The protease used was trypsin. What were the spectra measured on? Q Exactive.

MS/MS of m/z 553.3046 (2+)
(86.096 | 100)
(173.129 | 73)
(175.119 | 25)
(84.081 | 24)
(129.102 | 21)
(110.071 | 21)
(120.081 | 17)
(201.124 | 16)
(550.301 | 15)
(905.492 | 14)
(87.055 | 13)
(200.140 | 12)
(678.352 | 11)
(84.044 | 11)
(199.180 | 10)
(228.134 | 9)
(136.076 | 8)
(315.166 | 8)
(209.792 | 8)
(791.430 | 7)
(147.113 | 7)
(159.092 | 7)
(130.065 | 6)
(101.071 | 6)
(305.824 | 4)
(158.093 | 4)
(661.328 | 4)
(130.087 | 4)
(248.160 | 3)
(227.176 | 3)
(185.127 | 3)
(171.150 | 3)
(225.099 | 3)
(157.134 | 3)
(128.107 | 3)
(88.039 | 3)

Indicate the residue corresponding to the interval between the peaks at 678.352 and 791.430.
The gap comes to 113.078. The residue that fits is leucine or isoleucine (L/I), residue mass 113.084.

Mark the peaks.
y1 = 175.12, y4 = 550.30, y5 = 678.35, y6 = 791.43, y7 = 905.49, b2 = 201.12, b3 = 315.17, y1-17 = 158.09, y5-17 = 661.33, a2 = 173.13, internal-IN-28 = 200.14, internal-IN = 228.13, Q-17 immonium = 84.04, L/I immonium = 86.10, N immonium = 87.06, D immonium = 88.04, Q immonium = 101.07, F immonium = 120.08

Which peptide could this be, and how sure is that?
SINLQFLDR
Estimated confidence: 99%

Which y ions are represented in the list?
y1, y4, y5, y6 and y7.

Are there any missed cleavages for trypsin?
The peptide contains none.

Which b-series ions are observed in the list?
b2 and b3.